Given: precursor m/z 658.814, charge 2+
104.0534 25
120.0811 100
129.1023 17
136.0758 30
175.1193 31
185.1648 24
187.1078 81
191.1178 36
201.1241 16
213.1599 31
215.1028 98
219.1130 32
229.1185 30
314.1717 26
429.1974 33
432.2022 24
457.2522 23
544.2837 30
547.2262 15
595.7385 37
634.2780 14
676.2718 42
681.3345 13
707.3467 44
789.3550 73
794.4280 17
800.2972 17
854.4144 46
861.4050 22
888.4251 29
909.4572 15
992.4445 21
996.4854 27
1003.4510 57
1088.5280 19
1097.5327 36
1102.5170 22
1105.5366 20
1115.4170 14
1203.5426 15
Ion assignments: 175.1193 y1 +R, 432.2022 y3 +C[+57.0215]P, 547.2262 y4 +N[+0.9840], 676.2718 y5 +E, 789.3550 y6 +L, 888.4251 y7 +V, 1003.4510 y8 +D, 1102.5170 y9 +V, 215.1028 b2 +DV, 314.1717 b3 +V, 429.1974 b4 +D, 187.1078 a2, 185.1648 internal-VL-28, 213.1599 internal-VL
Proposed sequence: DVVDVLEN[+0.9840]C[+57.0215]PR (confidence 99%)
Chemical formula: C54H89N15O21S
Bonds covered: 8 of 10
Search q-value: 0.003
Observed mass: 1315.613 Da

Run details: The sample was obtained from Methylocystis hydrogenophila. The sample: strain: SC2; material: cells. Proteins were cut into peptides with trypsin. Recorded on Q Exactive.